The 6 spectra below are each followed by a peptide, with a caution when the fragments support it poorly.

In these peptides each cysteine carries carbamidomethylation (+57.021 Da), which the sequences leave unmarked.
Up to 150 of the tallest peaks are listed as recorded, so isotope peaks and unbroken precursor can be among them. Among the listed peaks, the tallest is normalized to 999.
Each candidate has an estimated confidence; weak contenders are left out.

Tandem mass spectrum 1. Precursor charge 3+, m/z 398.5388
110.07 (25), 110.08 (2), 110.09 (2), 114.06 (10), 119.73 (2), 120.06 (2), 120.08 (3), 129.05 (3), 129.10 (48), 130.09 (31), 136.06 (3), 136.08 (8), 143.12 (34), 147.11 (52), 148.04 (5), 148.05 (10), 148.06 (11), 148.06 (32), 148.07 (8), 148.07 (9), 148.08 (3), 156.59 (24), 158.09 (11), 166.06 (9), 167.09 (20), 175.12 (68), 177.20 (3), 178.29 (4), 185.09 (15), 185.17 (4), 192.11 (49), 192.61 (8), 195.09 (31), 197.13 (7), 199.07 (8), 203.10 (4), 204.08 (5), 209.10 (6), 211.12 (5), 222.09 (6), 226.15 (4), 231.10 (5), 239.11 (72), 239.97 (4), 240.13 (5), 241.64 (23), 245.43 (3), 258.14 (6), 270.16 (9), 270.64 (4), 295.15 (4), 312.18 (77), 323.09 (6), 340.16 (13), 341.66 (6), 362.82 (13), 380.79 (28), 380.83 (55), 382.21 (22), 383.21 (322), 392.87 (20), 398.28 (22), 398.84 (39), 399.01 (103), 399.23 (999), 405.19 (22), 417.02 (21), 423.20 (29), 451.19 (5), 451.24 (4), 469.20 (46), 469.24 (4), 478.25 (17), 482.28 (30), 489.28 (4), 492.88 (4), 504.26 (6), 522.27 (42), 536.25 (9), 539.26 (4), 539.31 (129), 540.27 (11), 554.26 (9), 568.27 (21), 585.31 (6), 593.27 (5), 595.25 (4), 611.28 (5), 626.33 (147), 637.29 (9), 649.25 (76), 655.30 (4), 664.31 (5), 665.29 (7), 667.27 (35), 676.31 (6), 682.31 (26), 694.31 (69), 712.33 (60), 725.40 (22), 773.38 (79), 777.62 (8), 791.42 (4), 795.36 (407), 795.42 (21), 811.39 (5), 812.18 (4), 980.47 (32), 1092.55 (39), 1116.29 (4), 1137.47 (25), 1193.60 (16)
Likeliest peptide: THTT[+27.9949]VSGVAHR - 0.85; THT[+27.9949]TVSGVAHR - 0.05
Positional isomers that this scan does not fully resolve.
Modifications: formylation on T4; Chemical formula: C49H80N18O17; Monoisotopic mass: 1192.5949 Da; Organism: Mus musculus; Observed mass: 1192.595 Da
Labelled peaks (best match): 110.07 immonium H | 120.06 b2^2+ | 148.08 y2-NH3^2+ | 156.59 y2^2+ | 158.09 y1-NH3 | 175.12 y1 | 192.11 y3^2+ | 192.61 y3^2+ M+1 | 203.10 internal TT[+27.9949]-CO | 209.10 internal AH | 211.12 a2 | 231.10 internal TT[+27.9949] | 239.11 b2 | 241.64 y4^2+ | 270.16 y5^2+ | 295.15 y2-NH3 | 312.18 y2 | 340.16 b3 | 383.21 y3 | 451.19 b4-H2O | 469.20 b4 | 469.24 y9-H2O^2+ | 478.25 y9^2+ | 482.28 y4 | 539.31 y5 | 568.27 b5 | 626.33 y6 | 637.29 b6-H2O | 655.30 b6 | 694.31 b7-H2O | 712.33 b7 | 725.40 y7 | 811.39 b8 | 1092.55 y10 | 1193.60 precursor

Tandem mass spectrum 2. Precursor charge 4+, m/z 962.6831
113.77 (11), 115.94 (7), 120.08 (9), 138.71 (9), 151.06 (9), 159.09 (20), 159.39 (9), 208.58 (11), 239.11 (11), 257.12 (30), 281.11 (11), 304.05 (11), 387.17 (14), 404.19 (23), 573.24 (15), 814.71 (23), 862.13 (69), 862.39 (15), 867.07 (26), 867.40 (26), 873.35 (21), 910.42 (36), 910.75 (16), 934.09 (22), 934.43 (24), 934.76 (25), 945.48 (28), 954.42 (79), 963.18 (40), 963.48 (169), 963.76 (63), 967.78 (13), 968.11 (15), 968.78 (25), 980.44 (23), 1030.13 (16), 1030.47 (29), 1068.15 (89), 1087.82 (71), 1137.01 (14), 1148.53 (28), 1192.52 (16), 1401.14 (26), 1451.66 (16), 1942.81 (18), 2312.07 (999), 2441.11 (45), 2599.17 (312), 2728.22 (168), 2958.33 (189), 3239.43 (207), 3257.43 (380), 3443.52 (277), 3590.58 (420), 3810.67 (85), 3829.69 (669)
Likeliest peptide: QQFWGNEGTAEGTEPSQSERPEEKQTEESSHQAK with an M+1 precursor - 0.60
Observed mass: 3846.703 Da (M+1 peak)
Labelled peaks: 120.08 immonium F | 159.09 immonium W | 239.11 b2-H2O | 257.12 b2 | 387.17 b3-NH3 | 404.19 b3 | 573.24 b4-NH3 | 867.07 y23^3+ | 867.40 y23^3+ M+1 | 873.35 b7-NH3 | 2312.07 y20 | 2441.11 y21 | 2599.17 y23 | 2728.22 y24 | 3239.43 y30-H2O | 3257.43 y30 | 3443.52 y31 | 3590.58 y32

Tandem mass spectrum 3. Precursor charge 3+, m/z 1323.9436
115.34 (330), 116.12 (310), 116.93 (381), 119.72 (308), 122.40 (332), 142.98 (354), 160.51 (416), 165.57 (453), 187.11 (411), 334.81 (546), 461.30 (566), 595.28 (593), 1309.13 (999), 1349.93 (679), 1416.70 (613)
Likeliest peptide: NSGPVSEVNTGFSPEVKEELN[+0.9840]GSFLNQTEADPSVDM[+15.9949]K - 0.30; NSGPVSEVNTGFSPEVKEELNGSFLN[+0.9840]QTEADPSVDM[+15.9949]K - 0.05; NSGPVSEVN[+0.9840]TGFSPEVKEELNGSFLNQTEADPSVDM[+15.9949]K - 0.05; N[+0.9840]SGPVSEVNTGFSPEVKEELNGSFLNQTEADPSVDM[+15.9949]K - 0.05
Observed mass: 3968.809 Da
Labelled peaks (best match): 595.28 y5

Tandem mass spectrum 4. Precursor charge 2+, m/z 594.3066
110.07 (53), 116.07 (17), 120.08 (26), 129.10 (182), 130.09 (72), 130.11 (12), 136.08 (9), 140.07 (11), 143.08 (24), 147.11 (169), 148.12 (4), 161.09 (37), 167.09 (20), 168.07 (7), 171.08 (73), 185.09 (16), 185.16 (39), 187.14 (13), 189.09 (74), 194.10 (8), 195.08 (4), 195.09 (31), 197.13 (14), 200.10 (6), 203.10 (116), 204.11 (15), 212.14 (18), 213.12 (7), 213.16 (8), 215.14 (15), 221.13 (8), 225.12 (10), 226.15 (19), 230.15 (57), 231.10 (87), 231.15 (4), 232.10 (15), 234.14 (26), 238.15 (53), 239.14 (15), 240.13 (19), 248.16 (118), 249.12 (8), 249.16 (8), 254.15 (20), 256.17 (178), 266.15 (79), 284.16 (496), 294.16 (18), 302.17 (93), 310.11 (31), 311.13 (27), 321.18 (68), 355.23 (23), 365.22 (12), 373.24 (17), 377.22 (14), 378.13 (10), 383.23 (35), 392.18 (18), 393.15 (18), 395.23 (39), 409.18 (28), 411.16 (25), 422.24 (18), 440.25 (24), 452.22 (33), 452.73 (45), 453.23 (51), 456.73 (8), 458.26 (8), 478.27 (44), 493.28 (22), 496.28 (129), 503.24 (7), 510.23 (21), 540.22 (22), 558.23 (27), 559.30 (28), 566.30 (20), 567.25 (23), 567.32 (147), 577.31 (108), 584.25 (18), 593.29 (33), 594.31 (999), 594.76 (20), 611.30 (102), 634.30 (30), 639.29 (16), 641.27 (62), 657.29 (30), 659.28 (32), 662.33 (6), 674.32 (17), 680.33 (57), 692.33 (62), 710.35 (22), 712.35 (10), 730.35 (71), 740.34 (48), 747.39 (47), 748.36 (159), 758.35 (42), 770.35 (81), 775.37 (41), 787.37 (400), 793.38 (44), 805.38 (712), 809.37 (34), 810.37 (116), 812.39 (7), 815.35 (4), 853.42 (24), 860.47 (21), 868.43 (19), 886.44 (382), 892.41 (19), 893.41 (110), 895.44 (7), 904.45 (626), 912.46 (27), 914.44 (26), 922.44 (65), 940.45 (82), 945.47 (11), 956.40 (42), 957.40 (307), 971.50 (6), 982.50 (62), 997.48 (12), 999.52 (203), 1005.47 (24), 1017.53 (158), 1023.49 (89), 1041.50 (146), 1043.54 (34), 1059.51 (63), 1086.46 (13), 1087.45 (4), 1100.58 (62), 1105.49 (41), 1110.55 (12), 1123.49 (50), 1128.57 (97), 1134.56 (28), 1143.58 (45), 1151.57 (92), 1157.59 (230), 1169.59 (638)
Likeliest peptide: ST[-18.0106]LVGHDTFTK - 0.30; S[-18.0106]TLVGHDTFTK - 0.10
Positional isomers that this scan does not fully resolve.
Observed mass: 1186.599 Da
Labelled peaks (best match): 110.07 immonium H | 120.08 immonium F | 129.10 y1-H2O | 130.09 y1-NH3 | 130.11 y1-H2O M+1 | 143.08 a2 | 147.11 y1 | 148.12 y1 M+1 | 167.09 internal GH-CO | 171.08 b2 | 185.16 internal LV-CO | 195.09 internal GH | 197.13 internal T[-18.0106]L | 213.16 internal LV | 221.13 internal TF-CO | 230.15 y2-H2O | 231.15 y2-H2O M+1 | 248.16 y2 | 249.12 internal TF | 249.16 y2 M+1 | 256.17 a3 | 266.15 b3-H2O | 284.16 b3 | 294.16 internal VGH | 310.11 internal GHD | 355.23 a4 | 365.22 b4-H2O | 377.22 y3-H2O | 383.23 b4 | 395.23 y3 | 409.18 internal VGHD | 411.16 internal GHDT | 422.24 b5-H2O | 440.25 b5 | 452.73 y8^2+ | 453.23 y8^2+ M+1 | 478.27 y4-H2O | 496.28 y4 | 559.30 b6-H2O | 577.31 b6 | 594.31 precursor^2+ | 611.30 y5 | 674.32 b7-H2O | 692.33 b7 | 730.35 y6-H2O | 748.36 y6 | 775.37 b8-H2O | 787.37 y7-H2O | 793.38 b8 | 805.38 y7 | 886.44 y8-H2O | 904.45 y8 | 912.46 a9 | 922.44 b9-H2O | 940.45 b9 | 999.52 y9-H2O | 1017.53 y9 | 1023.49 b10-H2O | 1041.50 b10 | 1100.58 y10

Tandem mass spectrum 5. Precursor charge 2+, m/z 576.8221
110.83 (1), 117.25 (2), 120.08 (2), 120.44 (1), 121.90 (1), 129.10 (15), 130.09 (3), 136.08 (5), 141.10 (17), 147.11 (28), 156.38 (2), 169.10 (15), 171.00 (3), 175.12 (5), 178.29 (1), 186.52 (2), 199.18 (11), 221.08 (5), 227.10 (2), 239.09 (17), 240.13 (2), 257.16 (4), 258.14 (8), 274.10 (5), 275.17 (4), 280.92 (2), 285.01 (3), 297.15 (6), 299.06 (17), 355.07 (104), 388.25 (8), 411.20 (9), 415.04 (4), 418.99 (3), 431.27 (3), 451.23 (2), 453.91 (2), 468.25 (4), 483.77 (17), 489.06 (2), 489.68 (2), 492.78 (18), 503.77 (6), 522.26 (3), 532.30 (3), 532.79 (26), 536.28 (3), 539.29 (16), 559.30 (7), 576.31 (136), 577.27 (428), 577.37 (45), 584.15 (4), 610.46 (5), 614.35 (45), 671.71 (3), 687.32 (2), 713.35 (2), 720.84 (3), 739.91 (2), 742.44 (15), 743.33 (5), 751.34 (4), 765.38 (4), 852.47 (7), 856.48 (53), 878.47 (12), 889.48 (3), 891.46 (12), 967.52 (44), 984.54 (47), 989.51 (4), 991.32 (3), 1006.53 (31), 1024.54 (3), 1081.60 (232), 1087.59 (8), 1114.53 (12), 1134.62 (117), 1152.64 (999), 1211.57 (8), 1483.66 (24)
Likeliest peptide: APQNKPELQK - 0.99
Modifications: none; Chemical formula: C50H85N15O16; Monoisotopic mass: 1151.6299 Da; Organism: Mus musculus; Observed mass: 1151.630 Da
Labelled peaks: 129.10 y1-H2O | 130.09 y1-NH3 | 141.10 a2 | 147.11 y1 | 169.10 b2 | 257.16 y2-H2O | 258.14 y2-NH3 | 275.17 y2 | 297.15 b3 | 388.25 y3 | 411.20 b4 | 483.77 y8-H2O^2+ | 492.78 y8^2+ | 503.77 b9^2+ | 522.26 b5-NH3 | 532.30 y9-H2O^2+ | 532.79 y9-NH3^2+ | 539.29 b5 | 614.35 y5 | 742.44 y6 | 765.38 b7 | 856.48 y7 | 878.47 b8 | 967.52 y8-NH3 | 984.54 y8 | 989.51 b9-NH3 | 1006.53 b9 | 1081.60 y9 | 1152.64 precursor

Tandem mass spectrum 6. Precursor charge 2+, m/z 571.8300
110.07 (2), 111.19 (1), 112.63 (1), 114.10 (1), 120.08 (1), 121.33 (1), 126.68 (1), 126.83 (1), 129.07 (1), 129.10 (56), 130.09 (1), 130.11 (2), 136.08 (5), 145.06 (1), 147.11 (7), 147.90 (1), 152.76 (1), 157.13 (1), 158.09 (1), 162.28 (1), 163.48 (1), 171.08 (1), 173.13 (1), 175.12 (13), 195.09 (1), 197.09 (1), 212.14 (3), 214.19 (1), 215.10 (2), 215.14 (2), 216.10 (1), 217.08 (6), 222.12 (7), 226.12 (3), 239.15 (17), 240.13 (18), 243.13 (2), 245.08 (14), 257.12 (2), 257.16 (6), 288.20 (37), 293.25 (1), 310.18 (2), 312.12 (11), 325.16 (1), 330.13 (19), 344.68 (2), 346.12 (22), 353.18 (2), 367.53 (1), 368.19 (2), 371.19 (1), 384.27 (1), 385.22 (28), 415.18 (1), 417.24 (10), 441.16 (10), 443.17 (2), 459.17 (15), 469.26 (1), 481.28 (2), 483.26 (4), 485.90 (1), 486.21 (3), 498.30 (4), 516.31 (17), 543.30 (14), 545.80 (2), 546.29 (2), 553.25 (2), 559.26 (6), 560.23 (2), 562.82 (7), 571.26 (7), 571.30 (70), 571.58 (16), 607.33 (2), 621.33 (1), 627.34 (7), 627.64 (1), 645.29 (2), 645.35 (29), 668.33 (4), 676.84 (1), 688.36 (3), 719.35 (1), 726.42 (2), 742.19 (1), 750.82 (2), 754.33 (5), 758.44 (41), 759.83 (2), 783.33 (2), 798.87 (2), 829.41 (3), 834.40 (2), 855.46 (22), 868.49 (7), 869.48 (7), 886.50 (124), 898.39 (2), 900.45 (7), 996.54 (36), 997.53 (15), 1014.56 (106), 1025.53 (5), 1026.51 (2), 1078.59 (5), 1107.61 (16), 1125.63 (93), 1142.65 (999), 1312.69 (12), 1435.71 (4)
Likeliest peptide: KAGQLEVLER - 0.65; KAGQLEVELR - 0.05
Two adjacent residues could be the other way round.
Observed mass: 1141.645 Da
Labelled peaks (best match): 158.09 y1-NH3 | 175.12 y1 | 239.15 b3-H2O | 240.13 b3-NH3 | 257.12 internal AGQ | 257.16 b3 | 353.18 internal QLE-H2O | 368.19 b4-NH3 | 371.19 internal QLE | 385.22 b4 | 417.24 y3 | 481.28 b5-NH3 | 498.30 b5 | 516.31 y4 | 562.82 precursor-H2O^2+ | 627.34 b6 | 645.35 y5 | 726.42 b7 | 758.44 y6 | 868.49 y7-H2O | 869.48 y7-NH3 | 886.50 y7 | 996.54 y9-H2O | 997.53 y9-NH3 | 1014.56 y9 | 1142.65 precursor

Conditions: Source organism: Mus musculus. Short-term expanded CD4+ T cells were lysed in n-dodecyl-β-maltoside buffer. Affinity purification was on Strep-Tactin beads with D-biotin elution, then tryptic digestion. Analysis was on an Orbitrap Fusion Lumos using DDA HCD for the spectral library and SWATH-MS for quantification. Peptides were generated by digestion with trypsin. Mass spectrometer used: Orbitrap Fusion Lumos. The peak lists were processed by MaxQuant, which moves fragments of known charge to their 1+ m/z.